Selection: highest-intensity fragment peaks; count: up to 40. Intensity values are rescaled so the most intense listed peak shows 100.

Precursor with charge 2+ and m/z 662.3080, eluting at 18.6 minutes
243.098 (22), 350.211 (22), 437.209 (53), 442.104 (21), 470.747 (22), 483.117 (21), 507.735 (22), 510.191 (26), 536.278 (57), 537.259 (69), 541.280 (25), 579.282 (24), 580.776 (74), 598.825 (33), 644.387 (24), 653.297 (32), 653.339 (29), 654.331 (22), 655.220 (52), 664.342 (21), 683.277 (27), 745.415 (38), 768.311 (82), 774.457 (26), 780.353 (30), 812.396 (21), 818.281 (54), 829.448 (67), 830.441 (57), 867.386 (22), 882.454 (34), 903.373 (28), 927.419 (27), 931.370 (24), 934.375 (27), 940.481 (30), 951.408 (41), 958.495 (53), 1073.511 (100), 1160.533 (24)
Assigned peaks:
- y7, 829.45
- y8 +E, 958.50
- y9 +D, 1073.51
- y9²⁺, 537.26
- y10 +S, 1160.53
- y10²⁺, 580.78
- b7, 818.28
- b8 +L, 931.37
- y8-H2O, 940.48
- y8-H2O²⁺, 470.75
- a8, 903.37
- prec-H2O²⁺, 653.30
- int GEHL, 437.21
Best candidate: YSDEGEHLVFK
ID confidence: 99%
Runners-up: none close
Precursor error: -9.7 ppm; Matched intensity: 42%; Cleavages seen: 6 of 10; Residues whose order the peaks leave open: G5-H7, V9-K11

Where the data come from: Recorded for this sample: organism: Macaca fascicularis; material: sperm. Proteolysis was carried out with trypsin. What were the spectra measured on? timsTOF Pro.